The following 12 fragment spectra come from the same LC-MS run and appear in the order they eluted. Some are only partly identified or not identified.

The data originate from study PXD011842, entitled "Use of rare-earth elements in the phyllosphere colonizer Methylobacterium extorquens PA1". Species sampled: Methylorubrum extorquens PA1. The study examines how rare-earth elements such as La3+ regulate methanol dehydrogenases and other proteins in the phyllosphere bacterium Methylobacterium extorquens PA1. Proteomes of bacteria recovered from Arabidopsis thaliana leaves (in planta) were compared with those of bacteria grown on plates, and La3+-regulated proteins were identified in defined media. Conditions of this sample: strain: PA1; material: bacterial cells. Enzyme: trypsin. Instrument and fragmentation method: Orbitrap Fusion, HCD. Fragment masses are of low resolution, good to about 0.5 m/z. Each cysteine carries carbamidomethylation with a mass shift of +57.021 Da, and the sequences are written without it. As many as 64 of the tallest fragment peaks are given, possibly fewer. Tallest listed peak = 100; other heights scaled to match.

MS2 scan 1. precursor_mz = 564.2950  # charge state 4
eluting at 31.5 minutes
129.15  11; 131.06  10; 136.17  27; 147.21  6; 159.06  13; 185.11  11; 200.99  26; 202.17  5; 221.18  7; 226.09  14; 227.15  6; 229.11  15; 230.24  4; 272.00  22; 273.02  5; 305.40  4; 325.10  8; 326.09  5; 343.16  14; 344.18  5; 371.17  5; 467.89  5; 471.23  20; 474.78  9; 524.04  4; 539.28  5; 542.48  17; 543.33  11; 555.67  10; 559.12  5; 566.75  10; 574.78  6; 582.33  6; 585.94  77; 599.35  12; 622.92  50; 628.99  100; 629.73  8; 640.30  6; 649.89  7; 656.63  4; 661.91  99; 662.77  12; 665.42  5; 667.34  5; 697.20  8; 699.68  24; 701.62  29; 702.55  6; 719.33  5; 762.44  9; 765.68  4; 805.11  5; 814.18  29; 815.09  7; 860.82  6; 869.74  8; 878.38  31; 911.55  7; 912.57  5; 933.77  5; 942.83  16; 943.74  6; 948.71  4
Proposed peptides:
1. [Carbamyl]-DLVEGAPKPVKEGATKDEAEK	leaning
Measured neutral mass: 2253.151 Da
What each peak is: y18+++ (628.99), y19+++ (661.91), y17+++ (585.94), y18-H2O+++ (622.92), y17++ (878.38), y15++ (814.18), y13++ (701.62), y20+++ (699.68), b2 (272.00), y18++ (942.83), a3 (343.16), b1 (159.06), y1-H2O (129.15), y16+++ (566.75), a1 (131.06), b16+++ (555.67), y9++ (474.78), y1 (147.21), b3 (371.17), y6 (719.33), y14++ (765.68)

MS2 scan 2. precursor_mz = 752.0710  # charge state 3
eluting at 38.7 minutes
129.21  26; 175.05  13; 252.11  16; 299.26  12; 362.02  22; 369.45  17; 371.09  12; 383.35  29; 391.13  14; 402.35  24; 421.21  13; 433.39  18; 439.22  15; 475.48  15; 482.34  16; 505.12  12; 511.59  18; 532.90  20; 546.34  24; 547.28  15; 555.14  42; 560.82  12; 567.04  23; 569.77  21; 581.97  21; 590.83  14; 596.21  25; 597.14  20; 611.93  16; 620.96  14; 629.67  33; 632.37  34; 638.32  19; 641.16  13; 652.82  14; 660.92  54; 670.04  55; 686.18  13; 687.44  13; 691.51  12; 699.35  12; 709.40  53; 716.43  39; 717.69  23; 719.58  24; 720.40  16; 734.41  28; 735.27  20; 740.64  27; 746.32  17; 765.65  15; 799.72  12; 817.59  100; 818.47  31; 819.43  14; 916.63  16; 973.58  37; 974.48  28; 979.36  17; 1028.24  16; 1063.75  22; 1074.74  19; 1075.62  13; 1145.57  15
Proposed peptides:
1. KAVMVVHNETATGVTSNIGAVR	confident
Mods: none; Bonds covered: 14 of 21; Measured neutral mass: 2253.191 Da; Specificity: one end was not made by the enzyme
What each peak is: y8 (817.59), b13++ (670.04), y21+++ (709.40), b10++ (555.14), y7 (716.43), y10 (973.58), b12-H2O++ (632.37), y6 (629.67), y8 isotope (818.47), b7++ (383.35), y10 isotope (974.48), y4 (402.35), b14++ (719.58), y21++ (1063.75), b11-H2O++ (581.97), y11 (1074.74), precursor-H2O+++ (746.32), y9 (916.63), y20++ (1028.24), y12 (1145.57), b7 (765.65), b11++ (590.83), y11 isotope (1075.62), y1 (175.05), b3 (299.26), b9++ (505.12)

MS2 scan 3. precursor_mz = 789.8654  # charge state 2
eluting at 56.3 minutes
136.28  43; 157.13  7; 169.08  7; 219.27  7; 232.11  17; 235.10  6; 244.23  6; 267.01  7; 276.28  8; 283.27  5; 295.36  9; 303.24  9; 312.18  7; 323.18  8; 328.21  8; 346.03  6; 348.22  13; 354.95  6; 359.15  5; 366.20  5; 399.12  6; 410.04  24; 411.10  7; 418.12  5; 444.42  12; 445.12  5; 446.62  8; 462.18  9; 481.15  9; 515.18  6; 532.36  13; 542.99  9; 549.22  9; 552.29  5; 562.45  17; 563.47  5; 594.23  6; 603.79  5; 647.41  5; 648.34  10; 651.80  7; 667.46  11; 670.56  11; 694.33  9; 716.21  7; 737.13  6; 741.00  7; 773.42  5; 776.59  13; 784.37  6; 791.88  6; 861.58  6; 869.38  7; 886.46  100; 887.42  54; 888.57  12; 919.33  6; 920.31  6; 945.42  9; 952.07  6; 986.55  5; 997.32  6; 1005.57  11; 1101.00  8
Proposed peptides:
1. LAYMDVPAADNAN[Deamidated]GR	fairly confident
2. LAYMDVPAADN[Deamidated]ANGR	doubtful
The peaks do not settle the modification site.
Mods: deamidation on N13; Bonds covered: 8 of 14; Measured neutral mass: 1577.716 Da
What each peak is (top candidate): y9 (886.46), y9 isotope (887.42), imm(Y) (136.28), y2 (232.11), b3 (348.22), y5 (532.36), y9-NH3 (869.38), y5-NH3 (515.18), b8 (861.58), b5 (594.23), y6 (647.41), y4 (418.12)

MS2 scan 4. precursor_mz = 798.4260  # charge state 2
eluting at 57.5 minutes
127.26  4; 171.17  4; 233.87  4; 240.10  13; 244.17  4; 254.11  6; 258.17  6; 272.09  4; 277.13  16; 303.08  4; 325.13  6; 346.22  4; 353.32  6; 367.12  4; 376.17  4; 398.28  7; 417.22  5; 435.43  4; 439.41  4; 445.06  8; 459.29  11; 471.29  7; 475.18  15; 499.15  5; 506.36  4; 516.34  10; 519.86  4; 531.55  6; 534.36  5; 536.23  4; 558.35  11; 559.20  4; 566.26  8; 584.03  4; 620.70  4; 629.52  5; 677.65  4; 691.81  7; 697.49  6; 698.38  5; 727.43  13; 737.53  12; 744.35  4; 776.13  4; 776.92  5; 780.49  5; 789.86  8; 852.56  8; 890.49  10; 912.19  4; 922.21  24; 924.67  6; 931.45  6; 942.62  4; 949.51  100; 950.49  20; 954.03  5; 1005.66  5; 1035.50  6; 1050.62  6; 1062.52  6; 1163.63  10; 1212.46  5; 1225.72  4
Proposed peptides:
1. VASIYLPN[Deamidated]GNPAPGPK	confident
Mods: deamidation on N8; Bonds covered: 10 of 15; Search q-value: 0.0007; Measured neutral mass: 1594.837 Da
What each peak is: y10 (949.51), y10 isotope (950.49), y10++ (475.18), b3-H2O (240.10), b7-NH3 (727.43), y8 (737.53), b5-H2O (516.34), y6 (566.26), y9 (852.56), y4 (398.28), y10-H2O (931.45), b4-H2O (353.32), y11 (1062.52), b3 (258.17), b6-H2O (629.52), b5 (534.36), b2 (171.17), b7 (744.35), a5 (506.36), y12 (1225.72), y2 (244.17)

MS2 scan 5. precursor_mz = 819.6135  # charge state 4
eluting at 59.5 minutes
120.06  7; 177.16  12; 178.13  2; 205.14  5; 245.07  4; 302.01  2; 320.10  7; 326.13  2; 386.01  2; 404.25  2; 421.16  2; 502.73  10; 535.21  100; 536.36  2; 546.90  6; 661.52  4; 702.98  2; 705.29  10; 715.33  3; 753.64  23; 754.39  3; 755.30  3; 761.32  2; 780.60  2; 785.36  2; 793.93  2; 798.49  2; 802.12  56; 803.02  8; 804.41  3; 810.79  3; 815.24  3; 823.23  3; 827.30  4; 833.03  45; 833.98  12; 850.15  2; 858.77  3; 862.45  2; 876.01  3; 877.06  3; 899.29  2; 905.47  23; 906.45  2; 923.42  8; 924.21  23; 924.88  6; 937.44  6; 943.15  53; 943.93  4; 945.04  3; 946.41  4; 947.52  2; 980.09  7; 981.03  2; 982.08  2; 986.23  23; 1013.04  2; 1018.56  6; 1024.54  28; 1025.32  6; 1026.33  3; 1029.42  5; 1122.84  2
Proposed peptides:
1. GFDEGGSEPRWPDELPPSGGDRFGGGGSAGGN[Deamidated]R	fairly confident
Mods: deamidation on N32; Bonds covered: 11 of 32; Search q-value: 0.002; Measured neutral mass: 3274.425 Da
What each peak is: y18+++ or a6 (535.21), y18++ (802.12), y29+++ (943.15), y25+++ (833.03), y31+++ (1024.54), y17++ (753.64), y27+++ or b27+++ (905.47), y30+++ (986.23), a2 (177.16), y16++ (705.29), y20++ (923.42), b3 (320.10), imm(F) (120.06), y11 (937.44), b2 (205.14), y22++ (1029.42), y9-H2O (715.33), b8-H2O (761.32), y4 (404.25)

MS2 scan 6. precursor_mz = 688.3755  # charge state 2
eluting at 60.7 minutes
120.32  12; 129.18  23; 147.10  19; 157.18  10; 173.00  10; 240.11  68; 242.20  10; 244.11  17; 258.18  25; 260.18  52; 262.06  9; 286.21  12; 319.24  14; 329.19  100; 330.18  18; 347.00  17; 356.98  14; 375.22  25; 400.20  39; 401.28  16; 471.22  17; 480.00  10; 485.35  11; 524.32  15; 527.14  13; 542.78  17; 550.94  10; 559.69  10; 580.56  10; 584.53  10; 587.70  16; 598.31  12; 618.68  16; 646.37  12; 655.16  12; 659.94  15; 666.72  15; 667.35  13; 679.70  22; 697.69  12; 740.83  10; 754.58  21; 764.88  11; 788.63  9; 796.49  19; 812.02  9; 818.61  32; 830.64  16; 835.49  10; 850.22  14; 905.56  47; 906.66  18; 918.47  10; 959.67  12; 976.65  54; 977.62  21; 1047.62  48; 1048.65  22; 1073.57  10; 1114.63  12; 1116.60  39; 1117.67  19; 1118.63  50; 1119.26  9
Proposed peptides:
1. [Carbamyl]-TLAAASSLDKDLK	fairly confident
Mods: carbamylation on the N-terminus; Bonds covered: 8 of 12; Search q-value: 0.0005; Measured neutral mass: 1374.736 Da
What each peak is: b3 (329.19), b2-H2O (240.11), y9 (976.65), y2 (260.18), y11 (1118.63), y10 (1047.62), y8 (905.56), b4 (400.20), b11 (1116.60), y7 (818.61), y3 (375.22), b2 (258.18), y1-H2O (129.18), y10 isotope (1048.65), y9 isotope (977.62), y1 (147.10), b11 isotope (1117.67), y8 isotope (906.66), b5 (471.22), y10++ (524.32), y4-H2O (485.35), y2-H2O (242.20)

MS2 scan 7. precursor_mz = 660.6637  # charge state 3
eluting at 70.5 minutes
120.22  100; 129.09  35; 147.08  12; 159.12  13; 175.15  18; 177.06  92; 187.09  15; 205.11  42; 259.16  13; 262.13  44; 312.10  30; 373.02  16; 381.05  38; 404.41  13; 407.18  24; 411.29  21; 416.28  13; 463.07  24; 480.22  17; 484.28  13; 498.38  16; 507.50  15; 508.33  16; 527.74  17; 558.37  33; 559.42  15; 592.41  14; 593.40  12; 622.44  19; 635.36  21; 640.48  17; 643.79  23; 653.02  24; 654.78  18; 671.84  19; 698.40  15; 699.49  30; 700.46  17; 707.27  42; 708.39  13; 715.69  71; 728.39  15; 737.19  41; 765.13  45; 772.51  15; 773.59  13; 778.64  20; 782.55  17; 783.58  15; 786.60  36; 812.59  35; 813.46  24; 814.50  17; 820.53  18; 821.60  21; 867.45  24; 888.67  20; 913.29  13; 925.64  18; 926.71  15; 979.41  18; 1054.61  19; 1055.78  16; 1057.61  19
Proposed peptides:
1. GFGFVSVNDGGK[Carbamyl]DVFVHR	fairly confident
Mods: carbamylation on K12; Bonds covered: 11 of 17; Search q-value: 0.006; Measured neutral mass: 1978.969 Da
What each peak is: imm(F) (120.22), a2 (177.06), b3 (262.13), b2 (205.11), y13++ (737.19), y14++ (786.60), y4 (558.37), y2 (312.10), y11++ (643.79), y3 (411.29), y16++ (888.67), y9 (1057.61), y1 (175.15), precursor-H2O+++ (654.78), a5 (480.22), b5 (508.33), y6 (772.51), y4 isotope (559.42), b2-H2O (187.09)

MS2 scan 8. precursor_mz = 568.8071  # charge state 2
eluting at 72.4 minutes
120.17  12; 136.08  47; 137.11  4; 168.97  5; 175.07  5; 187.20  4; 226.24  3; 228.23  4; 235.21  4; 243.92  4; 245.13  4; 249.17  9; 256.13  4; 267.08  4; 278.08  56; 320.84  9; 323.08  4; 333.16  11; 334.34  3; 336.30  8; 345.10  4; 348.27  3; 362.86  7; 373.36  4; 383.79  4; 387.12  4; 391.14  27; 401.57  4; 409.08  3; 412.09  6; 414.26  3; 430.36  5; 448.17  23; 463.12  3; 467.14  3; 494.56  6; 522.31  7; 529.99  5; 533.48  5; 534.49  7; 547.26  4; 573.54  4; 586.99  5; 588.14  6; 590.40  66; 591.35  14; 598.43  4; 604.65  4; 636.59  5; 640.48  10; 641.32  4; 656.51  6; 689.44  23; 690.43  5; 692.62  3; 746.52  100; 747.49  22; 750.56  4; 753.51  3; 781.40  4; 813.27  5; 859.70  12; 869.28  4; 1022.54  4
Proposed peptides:
1. [Carbamyl]-AYIGVGSLGTR	fairly confident
Mods: carbamylation on the N-terminus; Bonds covered: 7 of 10; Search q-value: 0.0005; Measured neutral mass: 1135.600 Da
What each peak is: y8 (746.52), y6 (590.40), b2 (278.08), imm(Y) (136.08), b3 (391.14), y7 (689.44), b4 (448.17), y8 isotope (747.49), y6 isotope (591.35), y9 (859.70), y3 (333.16), y7-H2O++ (336.30), y1 (175.07), y7 isotope (690.43), b5 (547.26), y10 (1022.54)

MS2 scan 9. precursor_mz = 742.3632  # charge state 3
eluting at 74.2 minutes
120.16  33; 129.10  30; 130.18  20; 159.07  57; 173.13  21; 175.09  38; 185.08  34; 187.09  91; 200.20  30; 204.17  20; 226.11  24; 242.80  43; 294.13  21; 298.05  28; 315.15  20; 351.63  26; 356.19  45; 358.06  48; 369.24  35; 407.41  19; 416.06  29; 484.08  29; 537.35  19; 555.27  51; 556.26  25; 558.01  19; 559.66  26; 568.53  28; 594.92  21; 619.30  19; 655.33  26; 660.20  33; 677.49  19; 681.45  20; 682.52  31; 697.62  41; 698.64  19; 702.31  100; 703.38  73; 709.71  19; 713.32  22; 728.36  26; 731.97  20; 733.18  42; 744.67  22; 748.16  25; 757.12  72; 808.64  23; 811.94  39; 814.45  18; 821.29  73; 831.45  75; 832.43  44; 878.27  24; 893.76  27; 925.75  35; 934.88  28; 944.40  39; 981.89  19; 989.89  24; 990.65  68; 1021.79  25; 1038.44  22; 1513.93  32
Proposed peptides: not identified
Measured neutral mass: 2224.068 Da

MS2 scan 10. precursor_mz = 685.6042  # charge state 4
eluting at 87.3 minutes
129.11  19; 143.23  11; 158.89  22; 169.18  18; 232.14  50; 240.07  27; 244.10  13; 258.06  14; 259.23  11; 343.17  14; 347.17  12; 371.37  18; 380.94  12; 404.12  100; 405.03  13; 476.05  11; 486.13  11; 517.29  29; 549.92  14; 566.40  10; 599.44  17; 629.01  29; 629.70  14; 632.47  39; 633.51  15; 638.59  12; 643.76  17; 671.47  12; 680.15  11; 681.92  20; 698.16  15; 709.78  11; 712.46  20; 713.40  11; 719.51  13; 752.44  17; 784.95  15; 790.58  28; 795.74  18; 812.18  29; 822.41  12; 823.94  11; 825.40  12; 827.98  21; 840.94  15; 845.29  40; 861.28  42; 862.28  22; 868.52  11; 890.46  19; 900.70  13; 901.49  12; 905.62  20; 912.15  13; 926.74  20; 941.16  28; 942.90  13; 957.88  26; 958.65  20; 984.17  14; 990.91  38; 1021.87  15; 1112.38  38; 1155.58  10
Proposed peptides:
1. ASVLDVLKSEGYIRDYAVQDLGN[Deamidated]GR	confident
Mods: deamidation on N23; Bonds covered: 14 of 24; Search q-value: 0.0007; Measured neutral mass: 2738.388 Da
What each peak is: y4 (404.12), y2 (232.14), y23+++ (861.28), b20++ (1112.38), b18++ (990.91), y5 (517.29), b17++ (941.16), y21+++ (790.58), b3-H2O (240.07), y17++ (957.88), b2 (158.89), y24+++ (890.46), b4 (371.37), y18++ (1021.87), b3 (258.06), y4 isotope (405.03), y7++ (380.94), y3 (347.17), b15++ (823.94), b5 (486.13)

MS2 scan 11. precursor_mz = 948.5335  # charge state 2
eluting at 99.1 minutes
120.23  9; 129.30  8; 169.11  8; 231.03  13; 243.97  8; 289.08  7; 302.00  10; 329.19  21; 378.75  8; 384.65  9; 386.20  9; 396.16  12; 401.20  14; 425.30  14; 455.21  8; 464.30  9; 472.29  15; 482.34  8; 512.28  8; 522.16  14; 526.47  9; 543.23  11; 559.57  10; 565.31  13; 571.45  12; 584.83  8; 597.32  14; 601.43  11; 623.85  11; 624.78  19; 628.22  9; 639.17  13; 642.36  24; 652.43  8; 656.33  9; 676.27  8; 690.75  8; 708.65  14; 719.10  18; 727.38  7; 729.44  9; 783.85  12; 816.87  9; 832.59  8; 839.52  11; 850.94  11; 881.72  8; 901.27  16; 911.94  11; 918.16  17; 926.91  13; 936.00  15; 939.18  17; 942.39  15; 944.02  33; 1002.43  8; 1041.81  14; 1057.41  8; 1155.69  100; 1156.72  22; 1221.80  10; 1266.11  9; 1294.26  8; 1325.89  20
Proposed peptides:
1. AVN[Deamidated]DAVGIPIIIYNIPGR	fairly confident
Mods: deamidation on N3; Bonds covered: 7 of 17; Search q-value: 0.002; Measured neutral mass: 1895.052 Da
What each peak is: y10 (1155.69), y10 isotope (1156.72), y3 (329.19), y12 (1325.89), b5 (472.29), y4-NH3 (425.30), b4 (401.20), a6 (543.23), b7 (628.22), b5-NH3 (455.21), y7 (832.59)

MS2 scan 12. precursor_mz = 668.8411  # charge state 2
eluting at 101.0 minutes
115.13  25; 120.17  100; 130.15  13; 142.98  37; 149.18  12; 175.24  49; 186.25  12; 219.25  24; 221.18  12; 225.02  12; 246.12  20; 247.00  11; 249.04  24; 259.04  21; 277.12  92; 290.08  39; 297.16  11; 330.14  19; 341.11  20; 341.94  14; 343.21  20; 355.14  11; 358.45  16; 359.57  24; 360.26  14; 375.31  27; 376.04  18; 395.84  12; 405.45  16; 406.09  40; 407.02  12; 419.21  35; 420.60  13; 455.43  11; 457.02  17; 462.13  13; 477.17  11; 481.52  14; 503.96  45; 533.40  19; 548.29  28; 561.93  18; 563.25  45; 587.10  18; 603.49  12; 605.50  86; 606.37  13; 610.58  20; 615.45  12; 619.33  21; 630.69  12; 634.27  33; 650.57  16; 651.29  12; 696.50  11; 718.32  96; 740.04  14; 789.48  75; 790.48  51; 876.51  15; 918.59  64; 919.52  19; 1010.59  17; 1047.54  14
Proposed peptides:
1. [Carbamyl]-VFEEALTETVR	fairly confident
Mods: carbamylation on the N-terminus; Bonds covered: 8 of 10; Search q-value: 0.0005; Measured neutral mass: 1335.668 Da
What each peak is: imm(F) (120.17), y6 (718.32), y5 (605.50), y7 (789.48), y8 (918.59), y1 (175.24), b2 (290.08), b1 (142.98), b3 (419.21), b4 (548.29), y3 (375.31), a1 (115.13), b5 (619.33), y8 isotope (919.52), y9 (1047.54), y5 isotope (606.37)